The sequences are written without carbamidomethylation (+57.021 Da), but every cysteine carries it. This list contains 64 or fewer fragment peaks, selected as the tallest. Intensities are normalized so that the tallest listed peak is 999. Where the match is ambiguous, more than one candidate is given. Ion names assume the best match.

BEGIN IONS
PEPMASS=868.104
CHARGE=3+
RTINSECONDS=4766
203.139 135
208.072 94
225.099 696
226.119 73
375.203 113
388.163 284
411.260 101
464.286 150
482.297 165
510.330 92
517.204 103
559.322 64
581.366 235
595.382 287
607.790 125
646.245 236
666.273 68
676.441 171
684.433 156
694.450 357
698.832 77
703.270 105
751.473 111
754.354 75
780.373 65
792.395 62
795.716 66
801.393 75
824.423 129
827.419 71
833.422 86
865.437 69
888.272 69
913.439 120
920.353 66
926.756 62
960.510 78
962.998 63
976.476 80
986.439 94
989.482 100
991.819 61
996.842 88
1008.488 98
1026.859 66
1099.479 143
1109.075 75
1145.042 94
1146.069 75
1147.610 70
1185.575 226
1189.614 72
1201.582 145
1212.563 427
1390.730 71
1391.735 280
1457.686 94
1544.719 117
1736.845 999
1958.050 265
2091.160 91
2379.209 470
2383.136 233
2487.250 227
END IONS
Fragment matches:
- y2, 203.139
- b2, 225.099
- b3, 388.163
- b4, 517.204
- b5, 646.245
- b6, 703.270
- y8, 960.510
- b10, 1099.479
- y21(2+), 1189.614
- b11, 1212.563
- y12, 1390.730
- b21-NH3, 2383.136
Possible peptides:
* SHYEEGPGKNLPFSVENKWSLLA (fairly high)
Mods: none
Chemical formula: C119H176N30O36
Monoisotopic mass: 2601.2864 Da
Cleavages seen: 9 of 22
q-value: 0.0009
Protein match: Cytochrome c oxidase subunit 7C, mitochondrial (COX7C, P15954)
Residues: 17-39
Observed mass: 2601.290 Da
Stretches of unproven order: S1-H2, P7-N10, P12-V15, E16-L21, L22-A23

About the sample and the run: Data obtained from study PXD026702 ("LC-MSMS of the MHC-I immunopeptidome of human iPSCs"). The sample material stems from Homo sapiens. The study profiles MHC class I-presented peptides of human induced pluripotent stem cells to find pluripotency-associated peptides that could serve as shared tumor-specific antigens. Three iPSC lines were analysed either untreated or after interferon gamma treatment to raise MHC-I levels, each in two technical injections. There was no protease digestion in this experiment. Note that the instrument was Q Exactive HF.